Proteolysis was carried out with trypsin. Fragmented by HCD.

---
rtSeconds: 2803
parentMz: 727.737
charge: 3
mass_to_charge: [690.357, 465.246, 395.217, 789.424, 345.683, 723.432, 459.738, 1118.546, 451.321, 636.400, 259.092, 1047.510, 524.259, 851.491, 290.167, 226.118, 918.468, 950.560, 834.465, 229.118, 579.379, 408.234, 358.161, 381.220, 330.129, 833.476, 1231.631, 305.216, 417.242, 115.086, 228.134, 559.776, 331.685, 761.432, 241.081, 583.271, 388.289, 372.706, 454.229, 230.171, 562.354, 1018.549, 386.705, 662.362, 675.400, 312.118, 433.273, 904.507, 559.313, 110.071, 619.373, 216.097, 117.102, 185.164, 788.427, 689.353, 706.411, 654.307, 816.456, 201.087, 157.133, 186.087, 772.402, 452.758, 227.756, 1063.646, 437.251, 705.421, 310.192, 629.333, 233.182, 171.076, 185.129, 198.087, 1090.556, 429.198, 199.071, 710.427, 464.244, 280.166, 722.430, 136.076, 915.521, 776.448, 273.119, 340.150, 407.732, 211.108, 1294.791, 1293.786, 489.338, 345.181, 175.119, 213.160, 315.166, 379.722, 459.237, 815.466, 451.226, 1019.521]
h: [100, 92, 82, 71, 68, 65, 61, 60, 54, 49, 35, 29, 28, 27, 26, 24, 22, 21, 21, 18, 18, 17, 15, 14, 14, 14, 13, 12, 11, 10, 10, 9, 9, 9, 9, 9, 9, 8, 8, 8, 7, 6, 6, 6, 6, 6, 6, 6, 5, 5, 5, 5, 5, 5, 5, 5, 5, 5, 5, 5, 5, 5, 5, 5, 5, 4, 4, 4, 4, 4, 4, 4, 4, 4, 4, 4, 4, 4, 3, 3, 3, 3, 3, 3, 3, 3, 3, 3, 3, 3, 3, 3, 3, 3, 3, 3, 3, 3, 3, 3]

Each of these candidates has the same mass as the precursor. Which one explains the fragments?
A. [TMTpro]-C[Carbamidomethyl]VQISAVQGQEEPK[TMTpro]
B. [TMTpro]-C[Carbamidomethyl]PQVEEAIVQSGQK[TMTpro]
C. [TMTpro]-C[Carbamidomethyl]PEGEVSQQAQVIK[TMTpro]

B.

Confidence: 90%
Marked peaks: 157.133 [AI-28 internal] | 185.129 [AI internal] | 185.164 [IV-28 internal] | 186.087 [GQ internal] | 198.087 [QS-18 internal] | 201.087 [EA internal] | 211.108 [VE-18 internal] | 213.160 [IV internal] | 216.097 [QS internal] | 226.118 [PQ internal] | 228.134 [QV internal] | 229.118 [VE internal] | 241.081 [EE-18 internal] | 259.092 [EE internal] | 273.119 [QSG internal] | 305.216 [whole tag] | 310.192 [y3-17(2+)] | 312.118 [EEA-18 internal] | 315.166 [VQS internal] | 330.129 [EEA internal] | 340.150 [VEE-18 internal] | 358.161 [VEE internal] | 417.242 [y5-18(2+)] | 429.198 [VEEA internal] | 437.251 [a1] | 451.321 [y1] | 454.229 [PQVE internal] | 465.246 [b1] | 562.354 [y2-17] | 579.379 [y2] | 583.271 [PQVEE internal] | 619.373 [y3-17] | 636.400 [y3] | 654.307 [PQVEEA internal] | 662.362 [a3] | 690.357 [b3] | 705.421 [y4-18] | 706.411 [y4-17] | 723.432 [y4] | 761.432 [a4] | 772.402 [b4-17] | 789.424 [b4] | 833.476 [y5-18] | 834.465 [y5-17] | 851.491 [y5] | 918.468 [b5] | 950.560 [y6] | 1019.521 [a6] | 1047.510 [b6] | 1063.646 [y7] | 1090.556 [a7] | 1118.546 [b7] | 1231.631 [b8]